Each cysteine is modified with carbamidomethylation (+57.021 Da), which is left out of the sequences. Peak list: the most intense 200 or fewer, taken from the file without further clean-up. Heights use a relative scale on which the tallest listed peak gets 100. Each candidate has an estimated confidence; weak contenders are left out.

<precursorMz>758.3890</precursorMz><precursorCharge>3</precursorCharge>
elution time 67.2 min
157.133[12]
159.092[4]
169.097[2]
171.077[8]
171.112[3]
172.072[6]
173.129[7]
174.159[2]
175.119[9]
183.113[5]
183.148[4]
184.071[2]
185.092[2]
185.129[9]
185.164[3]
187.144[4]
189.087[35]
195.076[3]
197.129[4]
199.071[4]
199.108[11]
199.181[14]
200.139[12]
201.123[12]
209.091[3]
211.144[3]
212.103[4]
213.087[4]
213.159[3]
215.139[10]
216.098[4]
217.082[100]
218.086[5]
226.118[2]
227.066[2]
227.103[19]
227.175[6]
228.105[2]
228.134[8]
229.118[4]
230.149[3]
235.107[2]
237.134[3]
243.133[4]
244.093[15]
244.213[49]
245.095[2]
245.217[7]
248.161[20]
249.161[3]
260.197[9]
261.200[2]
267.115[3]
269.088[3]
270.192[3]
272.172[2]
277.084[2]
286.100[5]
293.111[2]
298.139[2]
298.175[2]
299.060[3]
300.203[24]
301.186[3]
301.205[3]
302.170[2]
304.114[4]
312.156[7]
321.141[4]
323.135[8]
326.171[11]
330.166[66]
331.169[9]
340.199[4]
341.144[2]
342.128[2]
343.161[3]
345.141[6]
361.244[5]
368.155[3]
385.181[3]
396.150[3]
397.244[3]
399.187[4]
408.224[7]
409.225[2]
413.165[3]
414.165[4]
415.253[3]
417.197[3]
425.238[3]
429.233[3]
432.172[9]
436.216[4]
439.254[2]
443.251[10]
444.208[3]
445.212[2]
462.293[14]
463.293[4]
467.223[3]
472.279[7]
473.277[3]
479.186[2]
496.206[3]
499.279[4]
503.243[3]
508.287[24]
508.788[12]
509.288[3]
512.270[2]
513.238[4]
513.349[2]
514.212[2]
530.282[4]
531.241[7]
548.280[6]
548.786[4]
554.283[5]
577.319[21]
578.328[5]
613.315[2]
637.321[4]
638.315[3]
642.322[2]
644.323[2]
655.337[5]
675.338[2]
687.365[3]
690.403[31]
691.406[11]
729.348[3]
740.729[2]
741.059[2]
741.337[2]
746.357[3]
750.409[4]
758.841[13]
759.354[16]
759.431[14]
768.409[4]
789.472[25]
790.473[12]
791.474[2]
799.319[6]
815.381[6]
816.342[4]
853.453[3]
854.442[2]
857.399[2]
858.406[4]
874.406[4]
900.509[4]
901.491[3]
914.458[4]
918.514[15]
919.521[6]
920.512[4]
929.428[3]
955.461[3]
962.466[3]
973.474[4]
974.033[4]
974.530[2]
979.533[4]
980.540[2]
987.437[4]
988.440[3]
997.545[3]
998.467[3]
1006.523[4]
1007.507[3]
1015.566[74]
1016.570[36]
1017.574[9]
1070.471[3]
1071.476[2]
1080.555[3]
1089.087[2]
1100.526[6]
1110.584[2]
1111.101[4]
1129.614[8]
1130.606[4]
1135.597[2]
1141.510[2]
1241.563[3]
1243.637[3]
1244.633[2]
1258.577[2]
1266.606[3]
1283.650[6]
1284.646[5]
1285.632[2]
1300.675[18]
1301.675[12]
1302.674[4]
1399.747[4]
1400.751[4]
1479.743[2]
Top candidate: SELLSTDQVGNNPEVIDTITK
Estimated confidence: 0.99
Mods: none
Chemical formula: C96H161N25O38
Calculated mass: 2272.1434 Da
Precursor mass error: +0.8 ppm
Matched intensity: 64%
Organism: Entamoeba histolytica
What each peak is: 217.082 = b2; 1015.566 = y9; 330.166 = b3; 1016.570 = y9 isotope; 189.087 = a2; 690.403 = y6; 789.472 = y7; 508.287 = y9 2+; 577.319 = y5; 248.161 = y2; 227.103 = int. PE; 1300.675 = y12; 918.514 = y8; 244.093 = int. DQ; 462.293 = y4; 199.181 = int. LL-CO; 508.788 = y9 2+ isotope; 1301.675 = y12 isotope; 790.473 = y7 isotope; 200.139 = int. QV-CO; 201.123 = int. LS; 691.406 = y6 isotope; 199.108 = int. PE-CO; 326.171 = int. PEV; 215.139 = int. TI; 443.251 = b4; 331.169 = b3 isotope; 1017.574 = y9 2nd isotope; 432.172 = int. STDQ; 228.134 = int. QV; 323.135 = int. NPE-H2O; 1129.614 = y10; 173.129 = int. LS-CO; 312.156 = b3-H2O; 227.175 = int. LL; 345.141 = int. TDQ; 1283.650 = y12-NH3; 172.072 = int. GN; 919.521 = y8 isotope; 218.086 = b2 isotope; 1284.646 = y12-NH3 isotope; 361.244 = y3; 183.113 = int. LS-H2O; 554.283 = int. PEVID; 578.328 = y5 isotope; 187.144 = int. TI-CO; 530.282 = b5; 1399.747 = y13; 1302.674 = y12 2nd isotope; 229.118 = int. EV; 212.103 = int. NP; 304.114 = int. STD; 900.509 = y8-H2O; 216.098 = int. DQ-CO; 197.129 = int. TI-H2O; 1400.751 = y13 isotope; 463.293 = y4 isotope; 199.071 = b2-H2O; 499.279 = y9-H2O 2+; 243.133 = int. EL; 417.197 = int. LSTD; 509.288 = y9 2+ 2nd isotope; 249.161 = y2 isotope; 901.491 = y8-NH3; 429.233 = int. VIDT; 343.161 = int. DQV; 213.159 = int. VI; 415.253 = a4; 185.164 = int. VI-CO; 230.149 = y2-H2O; 425.238 = b4-H2O; 746.357 = b7; 209.091 = int. PE-H2O; 385.181 = int. VGNN; 1241.563 = b12-NH3; 444.208 = int. TDQV; 228.105 = int. PE isotope; 512.270 = b5-H2O; 613.315 = b6-H2O; 341.144 = int. NPE; 302.170 = a3; 791.474 = y7 2nd isotope; 642.322 = y12-NH3 2+; 245.095 = int. DQ isotope; 439.254 = int. PEVI

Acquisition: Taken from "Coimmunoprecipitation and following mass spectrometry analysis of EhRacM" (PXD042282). Derived from Entamoeba histolytica HM-1:IMSS. Sample details: strain: HM-1:IMSS; material: trophozoites; genotype: empty vector (pEhEx-HA mock); treatment: DSP crosslinking; medium: BIS medium; extract: anti-HA co-immunoprecipitation eluate. Proteolysis was carried out with trypsin. Analysis was carried out on Orbitrap Fusion Lumos.